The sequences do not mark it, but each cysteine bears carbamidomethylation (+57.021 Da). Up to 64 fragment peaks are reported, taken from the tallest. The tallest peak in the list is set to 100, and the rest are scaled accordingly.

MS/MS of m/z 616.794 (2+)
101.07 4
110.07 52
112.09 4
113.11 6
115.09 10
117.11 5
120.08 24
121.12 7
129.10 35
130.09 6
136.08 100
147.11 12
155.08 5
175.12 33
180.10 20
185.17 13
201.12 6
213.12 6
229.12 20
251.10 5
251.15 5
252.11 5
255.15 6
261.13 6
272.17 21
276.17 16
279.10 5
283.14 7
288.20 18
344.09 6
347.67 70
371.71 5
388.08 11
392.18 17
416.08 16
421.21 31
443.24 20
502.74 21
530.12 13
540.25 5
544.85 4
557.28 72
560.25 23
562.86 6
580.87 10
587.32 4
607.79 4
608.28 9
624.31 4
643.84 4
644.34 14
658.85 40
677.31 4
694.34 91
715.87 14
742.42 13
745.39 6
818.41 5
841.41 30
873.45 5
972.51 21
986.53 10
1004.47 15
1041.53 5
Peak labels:
* 136.08 = immonium Y
* 694.34 = y6
* 557.28 = y5
* 347.67 = y6(2+)
* 110.07 = immonium H
* 175.12 = y1
* 421.21 = y7(2+)
* 841.41 = y7
* 120.08 = immonium F
* 560.25 = y9(2+)
* 502.74 = y8(2+)
* 272.17 = y2
* 229.12 = b2
* 443.24 = y4
* 392.18 = b3
* 1004.47 = y8
* 608.28 = parent-17(2+)
* 201.12 = a2
* 255.15 = y2-17
* 252.11 = int. HN
* 540.25 = y5-17
* 279.10 = int. DY
* 251.10 = int. DY-28
* 677.31 = y6-17
* 607.79 = parent-18(2+)
* 112.09 = immonium R-17
Rank 1: LDYFHNGNPR, probability 99%
Modifications: none | Chemical formula: C55H77N17O16 | Calculated monoisotopic mass: 1231.5734 Da | Matched intensity: 64% | From protein: Regulatory-associated protein of mTOR (RPTOR, Q8N122) | Location: 1057-1066 | Neutral mass: 1231.573 Da | Order not fixed by the main ion series: G7-N8

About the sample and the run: The sample under study is from Homo sapiens. The sample: material: kidney tissue; method: LC-MS/MS, Q Exactive HF. Digestion was done with trypsin. How were the ions fragmented? By HCD.